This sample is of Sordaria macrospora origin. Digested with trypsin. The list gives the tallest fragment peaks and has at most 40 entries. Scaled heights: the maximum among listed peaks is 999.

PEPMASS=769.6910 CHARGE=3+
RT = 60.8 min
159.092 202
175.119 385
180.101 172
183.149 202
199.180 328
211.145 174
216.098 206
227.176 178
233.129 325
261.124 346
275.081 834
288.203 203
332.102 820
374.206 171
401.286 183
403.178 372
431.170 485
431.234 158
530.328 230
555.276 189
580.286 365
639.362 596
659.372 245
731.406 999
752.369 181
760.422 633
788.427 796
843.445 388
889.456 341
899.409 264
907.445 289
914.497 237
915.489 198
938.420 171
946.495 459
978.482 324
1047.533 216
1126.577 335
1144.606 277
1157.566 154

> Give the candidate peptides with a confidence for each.
NC[Carbamidomethyl]GVPLTNETNEAM[Oxidation]TEEIIR
Match confidence: 99%

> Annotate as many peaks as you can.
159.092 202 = unknown
175.119 385 = y1
180.101 172 = unknown
183.149 202 = unknown
199.180 328 = unknown
211.145 174 = unknown
216.098 206 = unknown
227.176 178 = unknown
233.129 325 = unknown
261.124 346 = unknown
275.081 834 = b2
288.203 203 = y2
332.102 820 = b3
374.206 171 = unknown
401.286 183 = y3
403.178 372 = a4
431.170 485 = b4
431.234 158 = unknown
530.328 230 = y4
555.276 189 = int. PLTNE
580.286 365 = unknown
639.362 596 = unknown
659.372 245 = y5
731.406 999 = unknown
752.369 181 = unknown
760.422 633 = y6
788.427 796 = unknown
843.445 388 = unknown
889.456 341 = unknown
899.409 264 = unknown
907.445 289 = y7
914.497 237 = y8-CH4SO
915.489 198 = unknown
938.420 171 = unknown
946.495 459 = unknown
978.482 324 = y8
1047.533 216 = unknown
1126.577 335 = unknown
1144.606 277 = unknown
1157.566 154 = unknown